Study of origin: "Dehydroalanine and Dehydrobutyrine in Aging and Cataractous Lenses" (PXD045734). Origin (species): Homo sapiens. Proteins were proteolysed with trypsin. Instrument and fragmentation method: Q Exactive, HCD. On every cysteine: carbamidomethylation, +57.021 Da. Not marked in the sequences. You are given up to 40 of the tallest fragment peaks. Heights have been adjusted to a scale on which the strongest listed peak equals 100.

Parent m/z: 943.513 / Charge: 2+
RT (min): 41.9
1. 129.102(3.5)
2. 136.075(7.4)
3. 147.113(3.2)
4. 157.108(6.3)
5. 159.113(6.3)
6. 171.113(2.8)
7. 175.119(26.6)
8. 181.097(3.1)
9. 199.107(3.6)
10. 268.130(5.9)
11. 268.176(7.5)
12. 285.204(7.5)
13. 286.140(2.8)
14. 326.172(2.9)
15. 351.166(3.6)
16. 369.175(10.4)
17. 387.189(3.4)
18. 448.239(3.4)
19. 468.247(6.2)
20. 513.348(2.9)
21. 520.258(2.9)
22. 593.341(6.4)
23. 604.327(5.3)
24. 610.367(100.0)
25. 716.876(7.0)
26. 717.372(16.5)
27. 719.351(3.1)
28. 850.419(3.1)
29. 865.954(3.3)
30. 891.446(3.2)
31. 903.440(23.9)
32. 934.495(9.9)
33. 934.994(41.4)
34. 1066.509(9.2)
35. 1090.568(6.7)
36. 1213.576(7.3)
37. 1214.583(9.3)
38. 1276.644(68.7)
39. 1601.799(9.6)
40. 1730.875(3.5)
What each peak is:
  157.108 y1-H2O
  171.113 int(AV)
  175.119 y1
  268.176 b2-NH3
  285.204 b2
  326.172 int(PID)
  593.341 b5-NH3
  610.367 b5
  934.495 parent-H2O++
  934.994 parent-NH3++
  1090.568 y11
  1276.644 y12
  1601.799 y15
Peptide candidates:
1. RKPIDWGAASPAVQSFR, 90%
Modifications: none
Calculated monoisotopic mass: 1884.9959 Da
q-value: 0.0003
Source protein: Gamma-crystallin S (CRYGS, P22914)
Position in protein: 158-174
Species: Homo sapiens
Order not fixed by the main ion series: R1-K2, P3-D5, G7-F16